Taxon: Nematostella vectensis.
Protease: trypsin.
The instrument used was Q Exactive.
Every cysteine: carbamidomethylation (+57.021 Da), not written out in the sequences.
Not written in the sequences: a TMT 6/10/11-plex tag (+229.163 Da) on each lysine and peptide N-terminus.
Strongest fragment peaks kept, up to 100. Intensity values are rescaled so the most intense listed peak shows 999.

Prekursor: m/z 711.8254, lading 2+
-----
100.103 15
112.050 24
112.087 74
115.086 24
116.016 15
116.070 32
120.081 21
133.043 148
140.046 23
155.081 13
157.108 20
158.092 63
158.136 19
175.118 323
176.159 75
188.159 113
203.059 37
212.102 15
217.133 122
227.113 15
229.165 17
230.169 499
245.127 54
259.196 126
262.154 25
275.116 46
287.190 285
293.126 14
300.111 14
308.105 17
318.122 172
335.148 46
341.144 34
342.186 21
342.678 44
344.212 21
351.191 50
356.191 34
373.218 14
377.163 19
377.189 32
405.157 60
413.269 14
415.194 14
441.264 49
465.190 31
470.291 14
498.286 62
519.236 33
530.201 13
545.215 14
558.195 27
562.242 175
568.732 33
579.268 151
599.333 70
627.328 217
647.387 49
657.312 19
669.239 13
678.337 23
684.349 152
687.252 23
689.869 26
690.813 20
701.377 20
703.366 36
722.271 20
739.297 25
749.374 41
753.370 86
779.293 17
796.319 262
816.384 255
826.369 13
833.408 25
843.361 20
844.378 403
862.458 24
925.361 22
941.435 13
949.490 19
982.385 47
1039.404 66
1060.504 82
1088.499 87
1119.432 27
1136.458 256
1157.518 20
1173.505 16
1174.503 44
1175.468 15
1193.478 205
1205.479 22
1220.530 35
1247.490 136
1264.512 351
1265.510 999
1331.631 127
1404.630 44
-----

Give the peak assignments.
ion	m/z
y1 +R	175.118
y2 +C	335.148
y4 +PF	579.268
y5 +C	739.297
y6 +G	796.319
y7 +E	925.361
y8 +G	982.385
y9 +G	1039.404
y10 +P	1136.458
y10++	568.732
b1 +G	287.190
b3 +PG	441.264
b4 +G	498.286
b5 +E	627.328
b6 +G	684.349
b7 +C	844.378
b8 +P	941.435
b9 +F	1088.499
y1-H2O	157.108
y1-NH3	158.092
y2-NH3	318.122
y3-NH3	465.190
y4-NH3	562.242
y5-NH3	722.271
y6-NH3	779.293
y10-NH3	1119.432
b7-H2O	826.369
a1	259.196
a3	413.269
a4	470.291
a5	599.333
a7	816.384
a9	1060.504
int PGG	212.102
int PGGE	341.144
int CPF	405.157
int PGGEGC	558.195
immonium R-NH3	112.087
immonium F	120.081
immonium C(cam)	133.043
whole tag	230.169

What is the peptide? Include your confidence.
GPGGEGCPFCR
Match probability: 99%

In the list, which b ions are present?
b1, b3, b4, b5, b6, b7, b8 and b9.

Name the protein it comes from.
Uncharacterized protein (NEMVEDRAFT_v1g242498, A7S309), residues 90 to 100.